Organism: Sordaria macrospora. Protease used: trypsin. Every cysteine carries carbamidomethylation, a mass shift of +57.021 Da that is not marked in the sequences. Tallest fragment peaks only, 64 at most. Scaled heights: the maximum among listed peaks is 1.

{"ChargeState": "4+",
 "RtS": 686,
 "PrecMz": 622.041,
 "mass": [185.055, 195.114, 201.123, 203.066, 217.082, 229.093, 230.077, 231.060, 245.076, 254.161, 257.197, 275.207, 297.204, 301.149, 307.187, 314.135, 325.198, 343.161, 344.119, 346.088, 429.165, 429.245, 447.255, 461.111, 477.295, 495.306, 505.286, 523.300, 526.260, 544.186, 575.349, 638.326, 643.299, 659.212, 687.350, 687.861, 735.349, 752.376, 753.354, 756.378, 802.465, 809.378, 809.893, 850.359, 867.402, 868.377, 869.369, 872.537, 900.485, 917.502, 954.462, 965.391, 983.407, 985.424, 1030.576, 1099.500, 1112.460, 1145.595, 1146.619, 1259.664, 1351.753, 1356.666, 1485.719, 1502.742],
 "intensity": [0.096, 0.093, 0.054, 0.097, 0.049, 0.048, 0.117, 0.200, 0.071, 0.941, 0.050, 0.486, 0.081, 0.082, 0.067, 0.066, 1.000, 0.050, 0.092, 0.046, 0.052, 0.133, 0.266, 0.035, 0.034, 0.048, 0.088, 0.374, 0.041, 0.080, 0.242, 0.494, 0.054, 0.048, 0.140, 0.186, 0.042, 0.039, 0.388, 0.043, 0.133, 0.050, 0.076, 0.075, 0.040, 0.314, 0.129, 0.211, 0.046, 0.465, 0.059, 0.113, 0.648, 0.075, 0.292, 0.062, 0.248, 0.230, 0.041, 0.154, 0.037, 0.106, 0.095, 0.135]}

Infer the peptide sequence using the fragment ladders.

The precursor m/z of 622.041 at charge 4+ translates to a neutral mass of 2484.135 Da.

With water plus a proton (19.018) as the starting point, the y ladder from the C-terminus reads:
y2 275.207: +256.189 = possibly K + K
y4 447.255: +172.048 = possibly D + G (order not shown)
y5 575.349: +128.094 = K
y7 802.465: +227.116 = possibly L/I + N, or Q + V (order not shown)
y8 917.502: +115.037 = D
y9 1030.576: +113.074 = L/I
y10 1145.595: +115.019 = D
y ion 1502.742: +357.147 = an unresolved gap
Between the last y ion and the whole peptide (MH+): 982.40 = an unresolved gap

In the b series, reading runs from the N-terminus and begins at a proton (1.007):
b2 254.161: +253.154 = possibly P + R (order not shown)
b3 325.198: +71.037 = A
b5 523.300: +198.102 = possibly P + T (order not shown)
b6 638.326: +115.026 = D
b7 753.354: +115.028 = D
b8 868.377: +115.023 = D
b9 983.407: +115.030 = D
b10 1112.460: +129.053 = E

The complement of y 1145.595 lies 228.09 from b 1112.460: possibly D + L/I, or E + V, or M + P, or N + N (order not shown)

That gives <gap 253.154>A<gap 198.102>DDDDE<gap 228.09>DLD<gap 227.116>K<gap 172.048><gap 256.189>; these steps do not settle the rest. L is written for L/I.

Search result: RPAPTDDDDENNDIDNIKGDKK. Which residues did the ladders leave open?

253.154: RP, 253.154 by calculation
198.102: PT, 198.100 by calculation
228.09: NN, 228.086 by calculation
227.116: NI, 227.127 by calculation
172.048: GD, 172.048 by calculation
256.189: KK, 256.190 by calculation
Calculated mass 2484.136 Da; observed 2484.135 Da.

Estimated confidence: 0.99
Matched peaks: 275.207 = y2, 447.255 = y4, 575.349 = y5, 802.465 = y7, 917.502 = y8, 1030.576 = y9, 1145.595 = y10, 1259.664 = y11, 687.350 = y12++, 1502.742 = y13, 809.378 = y14++, 254.161 = b2, 325.198 = b3, 523.300 = b5, 638.326 = b6, 753.354 = b7, 868.377 = b8, 983.407 = b9, 1112.460 = b10, 257.197 = y2-H2O, 429.245 = y4-H2O, 900.485 = y8-NH3, 1356.666 = y12-NH3, 1485.719 = y13-NH3, 307.187 = b3-H2O, 505.286 = b5-H2O, 735.349 = b7-H2O, 850.359 = b8-H2O, 965.391 = b9-H2O, 297.204 = a3, 495.306 = a5, 203.066 = internal DD-CO, 217.082 = internal TD, 229.093 = internal NN, 230.077 = internal ND, 231.060 = internal DD, 245.076 = internal DE, 301.149 = internal KGD, 314.135 = internal PTD, 343.161 = internal NDI, 344.119 = internal NND, 346.088 = internal DDD, 461.111 = internal DDDD, 544.186 = internal PTDDD, 659.212 = internal PTDDDD